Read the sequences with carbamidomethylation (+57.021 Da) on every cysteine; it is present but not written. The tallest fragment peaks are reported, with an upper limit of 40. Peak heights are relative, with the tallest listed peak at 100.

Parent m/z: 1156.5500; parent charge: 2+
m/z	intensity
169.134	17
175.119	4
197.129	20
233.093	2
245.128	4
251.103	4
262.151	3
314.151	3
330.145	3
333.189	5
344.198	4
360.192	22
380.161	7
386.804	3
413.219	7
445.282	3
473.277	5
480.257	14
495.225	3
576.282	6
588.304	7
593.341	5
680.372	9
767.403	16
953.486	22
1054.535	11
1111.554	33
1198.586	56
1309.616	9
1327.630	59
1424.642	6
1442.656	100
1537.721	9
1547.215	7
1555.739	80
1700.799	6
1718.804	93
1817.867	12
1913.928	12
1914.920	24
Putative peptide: YSFPVYLDESGTWSSIFASR, 0.99
Mods: none | Elemental formula: C108H150N24O33 | Monoisotopic mass: 2311.0797 Da | Share of listed intensity explained: 95% | Order taken from the database: Y1-S2
Peak annotations:
169.134 int PV-CO
175.119 y1
197.129 int PV
233.093 b2-H2O
245.128 int FP
251.103 b2
262.151 y2
333.189 y3
344.198 int FPV
360.192 int PVY
380.161 b3-H2O
473.277 int PVYL
480.257 y4
495.225 b4
576.282 b5-H2O
588.304 int PVYLD
593.341 y5
680.372 y6
767.403 y7
953.486 y8
1054.535 y9
1111.554 y10
1198.586 y11
1309.616 y12-H2O
1327.630 y12
1424.642 y13-H2O
1442.656 y13
1537.721 y14-H2O
1555.739 y14
1700.799 y15-H2O
1718.804 y15
1817.867 y16
1914.920 y17

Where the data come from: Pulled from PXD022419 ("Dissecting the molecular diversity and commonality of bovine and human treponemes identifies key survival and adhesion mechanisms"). The sample: organism: Treponema phagedenis; material: cell pellet. Protein cleavage by trypsin. Source instrument: Q Exactive.